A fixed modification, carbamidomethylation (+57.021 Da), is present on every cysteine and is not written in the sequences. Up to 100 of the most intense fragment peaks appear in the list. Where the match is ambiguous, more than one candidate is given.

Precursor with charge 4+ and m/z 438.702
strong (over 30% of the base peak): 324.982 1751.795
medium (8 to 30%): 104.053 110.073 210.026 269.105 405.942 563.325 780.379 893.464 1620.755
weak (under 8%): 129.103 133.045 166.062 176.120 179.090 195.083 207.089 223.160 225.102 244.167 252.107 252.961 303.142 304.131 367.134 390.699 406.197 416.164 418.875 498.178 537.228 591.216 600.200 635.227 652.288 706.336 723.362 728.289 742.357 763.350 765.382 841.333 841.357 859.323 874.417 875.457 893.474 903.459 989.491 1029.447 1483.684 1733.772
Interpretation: MHNDHSHLGCYRPK, probability 99%
Measured neutral mass: 1750.779 Da
Identified fragments: immonium M 104.053, immonium H 110.073, y1-18 129.103, y2 244.167, b2 269.105, int. HND 367.134, y6^2 390.699, y13^4 405.942, y10^3 418.875, b4 498.178, y4 563.325, b5 635.227, y5-17 706.336, y5 723.362, y12^2 742.357, y6-17 763.350, y6 780.379, b7 859.323, y7 893.464, b9 1029.447, y12 1483.684, y13 1620.755

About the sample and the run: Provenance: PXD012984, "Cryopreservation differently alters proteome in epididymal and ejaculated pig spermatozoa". Species of origin: Sus scrofa domesticus. Sample conditions: material: spermatozoa. Peptides were generated by digestion with trypsin. MS/MS acquired on TripleTOF 5600.